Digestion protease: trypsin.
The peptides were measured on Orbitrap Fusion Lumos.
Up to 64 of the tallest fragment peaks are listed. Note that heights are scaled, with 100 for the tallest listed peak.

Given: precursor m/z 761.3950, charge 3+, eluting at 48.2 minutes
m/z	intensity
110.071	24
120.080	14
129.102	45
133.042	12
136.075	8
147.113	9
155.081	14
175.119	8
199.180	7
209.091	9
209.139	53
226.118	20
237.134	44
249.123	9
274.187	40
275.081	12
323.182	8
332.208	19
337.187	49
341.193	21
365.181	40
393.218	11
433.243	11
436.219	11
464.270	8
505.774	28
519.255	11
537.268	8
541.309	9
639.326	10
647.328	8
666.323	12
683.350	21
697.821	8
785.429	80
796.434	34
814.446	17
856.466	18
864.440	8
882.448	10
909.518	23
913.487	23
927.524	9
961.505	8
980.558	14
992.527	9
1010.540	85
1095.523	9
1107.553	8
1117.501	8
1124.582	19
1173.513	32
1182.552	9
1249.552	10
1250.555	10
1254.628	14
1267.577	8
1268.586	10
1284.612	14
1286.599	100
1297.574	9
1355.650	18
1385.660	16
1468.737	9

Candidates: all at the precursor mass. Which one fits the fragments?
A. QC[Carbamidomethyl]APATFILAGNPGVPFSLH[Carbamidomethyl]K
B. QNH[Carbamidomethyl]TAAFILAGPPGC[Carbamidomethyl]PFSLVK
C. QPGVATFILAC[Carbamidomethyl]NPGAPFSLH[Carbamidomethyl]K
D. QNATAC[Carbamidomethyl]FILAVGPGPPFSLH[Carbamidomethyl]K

Final answer: C, QPGVATFILAC[Carbamidomethyl]NPGAPFSLH[Carbamidomethyl]K. Looking at matched b and y ions, we get 6 for A, 2 for B, 16 for C and 5 for D.

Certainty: 90%
Labelled peaks:
  147.113 y1
  341.193 y2
  541.309 y4
  785.429 y6
  393.218 y6++
  856.466 y7
  913.487 y8
  1010.540 y9
  505.774 y9++
  1124.582 y10
  1284.612 y11
  1355.650 y12
  1468.737 y13
  226.118 b2
  814.446 b8
  927.524 b9
  129.102 y1-H2O
  323.182 y2-H2O
  992.527 y9-H2O
  1107.553 y10-NH3
  1267.577 y11-NH3
  209.091 b2-NH3
  365.181 b4-NH3
  436.219 b5-NH3
  537.268 b6-NH3
  683.350 b7-H2O
  796.434 b8-H2O
  909.518 b9-H2O
  980.558 b10-H2O
  1254.628 b12-H2O
  155.081 int PG
  249.123 int TF
  275.081 int C[Carbamidomethyl]N
  433.243 int ATFI
  639.326 int PFSLH[Carbamidomethyl]
  110.071 immonium H
  120.080 immonium F
  133.042 immonium C(cam)
  1268.586 y11-NH3 M+1